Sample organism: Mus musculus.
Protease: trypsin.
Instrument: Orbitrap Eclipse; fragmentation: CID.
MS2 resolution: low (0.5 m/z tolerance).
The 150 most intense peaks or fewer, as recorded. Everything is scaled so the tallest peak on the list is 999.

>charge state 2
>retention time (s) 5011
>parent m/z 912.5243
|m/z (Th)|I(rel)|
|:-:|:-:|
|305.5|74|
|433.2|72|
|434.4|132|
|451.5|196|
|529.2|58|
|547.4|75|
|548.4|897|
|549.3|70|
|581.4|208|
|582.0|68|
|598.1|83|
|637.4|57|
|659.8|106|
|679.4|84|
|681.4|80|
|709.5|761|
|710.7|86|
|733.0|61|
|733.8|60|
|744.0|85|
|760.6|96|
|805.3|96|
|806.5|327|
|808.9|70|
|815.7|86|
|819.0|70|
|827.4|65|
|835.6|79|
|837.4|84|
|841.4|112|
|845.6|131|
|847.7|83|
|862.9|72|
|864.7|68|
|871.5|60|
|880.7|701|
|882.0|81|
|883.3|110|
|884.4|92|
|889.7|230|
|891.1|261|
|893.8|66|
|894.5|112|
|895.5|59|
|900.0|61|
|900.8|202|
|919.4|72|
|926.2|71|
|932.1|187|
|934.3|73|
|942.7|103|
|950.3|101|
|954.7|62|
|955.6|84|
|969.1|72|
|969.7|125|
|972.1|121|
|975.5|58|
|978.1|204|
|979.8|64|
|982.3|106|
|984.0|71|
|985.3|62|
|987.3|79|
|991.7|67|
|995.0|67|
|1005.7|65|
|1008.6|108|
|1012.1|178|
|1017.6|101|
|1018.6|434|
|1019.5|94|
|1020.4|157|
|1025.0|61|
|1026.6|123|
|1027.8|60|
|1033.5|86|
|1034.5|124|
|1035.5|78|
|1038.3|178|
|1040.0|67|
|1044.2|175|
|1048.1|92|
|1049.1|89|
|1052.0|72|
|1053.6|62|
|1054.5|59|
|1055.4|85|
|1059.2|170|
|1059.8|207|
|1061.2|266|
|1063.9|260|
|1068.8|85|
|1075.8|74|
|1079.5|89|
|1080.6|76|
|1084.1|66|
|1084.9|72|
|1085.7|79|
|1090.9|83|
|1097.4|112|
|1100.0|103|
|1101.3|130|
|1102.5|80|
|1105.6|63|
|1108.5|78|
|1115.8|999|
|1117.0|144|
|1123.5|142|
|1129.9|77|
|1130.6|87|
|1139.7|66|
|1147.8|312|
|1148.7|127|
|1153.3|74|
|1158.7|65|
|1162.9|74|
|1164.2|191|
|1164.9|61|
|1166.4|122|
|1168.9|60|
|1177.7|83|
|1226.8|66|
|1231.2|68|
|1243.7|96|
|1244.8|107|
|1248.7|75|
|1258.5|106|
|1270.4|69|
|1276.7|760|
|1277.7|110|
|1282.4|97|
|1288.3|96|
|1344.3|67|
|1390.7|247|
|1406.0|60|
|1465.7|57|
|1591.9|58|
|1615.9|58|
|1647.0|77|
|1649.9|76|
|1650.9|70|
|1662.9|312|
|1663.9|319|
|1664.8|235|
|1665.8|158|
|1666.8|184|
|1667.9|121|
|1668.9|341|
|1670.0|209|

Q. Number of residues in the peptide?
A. Length: 10 residues.

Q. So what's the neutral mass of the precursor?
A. With 1.00728 as the proton mass, (m/z − 1.00728) × 2 = 1823.034 Da.

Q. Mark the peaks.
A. 1115.8 y(7), 548.4 y(2), 709.5 b(3), 1276.7 b(8), 1018.6 y(6) or b(6), 806.5 y(4) or b(4), 1147.8 b(7), 1390.7 y(9), 581.4 b(2), 451.5 y(1), 434.4 b(1), 1148.7 b(7) iso1, 1277.7 b(8) iso1, 1243.7 y(8), 1130.6 b(7)-NH3, 710.7 b(3) iso1, 681.4 a(3), 1248.7 a(8), 549.3 y(2) iso1, 1226.8 y(8)-NH3

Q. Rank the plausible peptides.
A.
- [TMTpro]-EFQPLVEEPK[TMTpro] (confidence 99%)

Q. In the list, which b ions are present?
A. b1, b2, b3, b7 and b8.

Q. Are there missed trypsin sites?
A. None.